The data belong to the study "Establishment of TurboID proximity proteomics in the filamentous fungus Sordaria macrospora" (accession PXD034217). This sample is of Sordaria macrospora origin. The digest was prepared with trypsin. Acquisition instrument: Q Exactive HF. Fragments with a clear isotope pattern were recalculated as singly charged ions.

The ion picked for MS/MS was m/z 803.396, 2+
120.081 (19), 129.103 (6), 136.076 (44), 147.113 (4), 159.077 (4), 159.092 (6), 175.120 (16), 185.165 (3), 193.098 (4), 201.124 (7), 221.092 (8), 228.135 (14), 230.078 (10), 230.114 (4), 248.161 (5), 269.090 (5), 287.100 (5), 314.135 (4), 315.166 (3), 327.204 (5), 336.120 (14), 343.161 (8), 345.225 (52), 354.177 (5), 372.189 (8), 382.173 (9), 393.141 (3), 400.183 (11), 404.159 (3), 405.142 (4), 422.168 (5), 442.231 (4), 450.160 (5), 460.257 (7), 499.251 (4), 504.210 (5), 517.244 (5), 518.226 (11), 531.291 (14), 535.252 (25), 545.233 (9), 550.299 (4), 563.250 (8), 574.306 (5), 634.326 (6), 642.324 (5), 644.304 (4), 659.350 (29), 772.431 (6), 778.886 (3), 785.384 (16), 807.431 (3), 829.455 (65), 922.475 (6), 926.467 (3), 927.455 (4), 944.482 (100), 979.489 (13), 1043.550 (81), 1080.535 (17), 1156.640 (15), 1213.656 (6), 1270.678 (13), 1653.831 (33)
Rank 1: YGDGGLVDGIQADGLR [confident, 99%]
Molecular formula: C68H108N20O25 | Intensity explained: 70% | Bond coverage: 13 of 15 | Taxon: Sordaria macrospora | Precursor neutral mass: 1604.777 Da | Residues the ladder does not order: Y1-G2, G14-L15
Interpreted peaks:
120.081 19 none
129.103 6 none
136.076 44 imm. Y
147.113 4 none
159.077 4 none
159.092 6 none
175.120 16 y1
185.165 3 none
193.098 4 a2
201.124 7 none
221.092 8 b2
228.135 14 int GGL
230.078 10 int GDG
230.114 4 none
248.161 5 none
269.090 5 none
287.100 5 int GDGG
314.135 4 none
315.166 3 none
327.204 5 int GGLV
336.120 14 b3
343.161 8 int DGGL
345.225 52 y3
354.177 5 none
372.189 8 none
382.173 9 none
393.141 3 b4
400.183 11 none
404.159 3 none
405.142 4 none
422.168 5 a5
442.231 4 none
450.160 5 b5
460.257 7 y4
499.251 4 none
504.210 5 none
517.244 5 none
518.226 11 none
531.291 14 y5
535.252 25 a6
545.233 9 b6-H2O
550.299 4 none
563.250 8 b6
574.306 5 none
634.326 6 none
642.324 5 y6-NH3
644.304 4 b7-H2O
659.350 29 y6
772.431 6 y7
778.886 3 none
785.384 16 none
807.431 3 none
829.455 65 y8
922.475 6 none
926.467 3 y9-H2O
927.455 4 y9-NH3
944.482 100 y9
979.489 13 none
1043.550 81 y10
1080.535 17 none
1156.640 15 y11
1213.656 6 y12
1270.678 13 y13
1653.831 33 none